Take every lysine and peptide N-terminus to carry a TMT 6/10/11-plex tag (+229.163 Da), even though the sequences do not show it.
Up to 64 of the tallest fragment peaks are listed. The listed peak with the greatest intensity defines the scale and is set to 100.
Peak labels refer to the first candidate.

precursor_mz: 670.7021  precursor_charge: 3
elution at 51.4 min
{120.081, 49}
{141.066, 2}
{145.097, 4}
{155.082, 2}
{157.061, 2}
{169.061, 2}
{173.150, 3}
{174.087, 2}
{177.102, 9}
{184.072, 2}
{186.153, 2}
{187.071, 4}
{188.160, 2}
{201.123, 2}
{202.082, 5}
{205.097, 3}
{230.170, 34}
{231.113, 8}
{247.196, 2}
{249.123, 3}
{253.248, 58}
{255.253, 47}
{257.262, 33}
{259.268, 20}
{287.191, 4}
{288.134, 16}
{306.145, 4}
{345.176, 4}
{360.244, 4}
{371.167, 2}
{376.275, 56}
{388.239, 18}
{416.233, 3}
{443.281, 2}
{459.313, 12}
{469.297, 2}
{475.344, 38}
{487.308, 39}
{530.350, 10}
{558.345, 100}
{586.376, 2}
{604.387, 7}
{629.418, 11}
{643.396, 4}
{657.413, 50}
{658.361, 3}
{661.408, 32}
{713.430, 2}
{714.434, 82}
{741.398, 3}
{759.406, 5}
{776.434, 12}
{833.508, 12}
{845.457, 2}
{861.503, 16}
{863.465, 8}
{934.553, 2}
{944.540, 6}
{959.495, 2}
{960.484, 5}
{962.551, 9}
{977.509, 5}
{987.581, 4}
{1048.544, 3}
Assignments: 376.28 y1 +K, 475.34 y2 +V, 604.39 y3 +E, 661.41 y4 +G, 776.43 y5 +D, 863.47 y6 +S, 977.51 y7 +N, 1048.54 y8 +A, 287.19 b1 +G, 388.24 b2 +T, 487.31 b3 +V, 558.35 b4 +A, 657.41 b5 +V, 714.43 b6 +G, 861.50 b7 +F, 962.55 b8 +T, 586.38 y3-H2O, 643.40 y4-H2O, 759.41 y5-NH3, 845.46 y6-H2O, 959.50 y7-H2O, 960.48 y7-NH3, 469.30 b3-H2O, 944.54 b8-H2O, 360.24 a2, 459.31 a3, 530.35 a4, 629.42 a5, 833.51 a7, 934.55 a8, 169.06 int. GE-H2O, 174.09 int. NS-CO, 177.10 int. GF-CO, 184.07 int. NS-H2O, 187.07 int. GE, 201.12 int. TV, 202.08 int. NS, 205.10 int. GF, 231.11 int. FT-H2O, 249.12 int. FT, 288.13 int. GFT-H2O, 306.15 int. GFT, 120.08 immonium F, 230.17 intact tag
Hits:
  GTVAVGFTANSDGEVK, probability 99%
Modifications: only the fixed ones
Chemical formula: C82[13C]8H146N20[15N]2O29
Bond coverage: 15 of 15

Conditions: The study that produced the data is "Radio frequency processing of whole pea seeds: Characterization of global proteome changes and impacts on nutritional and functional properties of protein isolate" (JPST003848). This sample is of Lathyrus oleraceus subsp. oleraceus origin. The digesting enzyme was trypsin. Spectra were acquired on Q Exactive.